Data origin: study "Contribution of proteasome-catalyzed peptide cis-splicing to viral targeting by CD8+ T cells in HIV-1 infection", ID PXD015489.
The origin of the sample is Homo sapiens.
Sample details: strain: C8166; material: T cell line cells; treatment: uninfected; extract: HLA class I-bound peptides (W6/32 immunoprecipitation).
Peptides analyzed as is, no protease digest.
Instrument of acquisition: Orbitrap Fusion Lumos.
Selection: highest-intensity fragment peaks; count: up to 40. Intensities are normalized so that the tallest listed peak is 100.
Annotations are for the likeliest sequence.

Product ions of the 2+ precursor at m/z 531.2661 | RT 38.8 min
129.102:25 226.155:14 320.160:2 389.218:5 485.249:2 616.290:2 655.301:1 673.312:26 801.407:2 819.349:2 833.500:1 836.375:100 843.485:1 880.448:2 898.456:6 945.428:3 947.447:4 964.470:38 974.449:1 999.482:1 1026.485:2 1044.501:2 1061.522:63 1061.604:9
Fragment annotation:
485.249,y(3) +FRY
616.290,y(4) +M
673.312,y(5) +G
836.375,y(6) +Y
964.470,y(7) +K
226.155,b(2) +PK
389.218,b(3) +Y
880.448,b(7)
819.349,y(6)-NH3
947.447,y(7)-NH3
1061.522,p
Interpretation: PKYGMFRY, probability 99%
Formula: C51H72N12O11S
Share of listed intensity explained: 82%
Bonds covered: 6 of 7
Protein match: Probable E3 ubiquitin-protein ligase HERC4 (HERC4, Q5GLZ8)
Location: 768-775
Precursor neutral mass: 1060.518 Da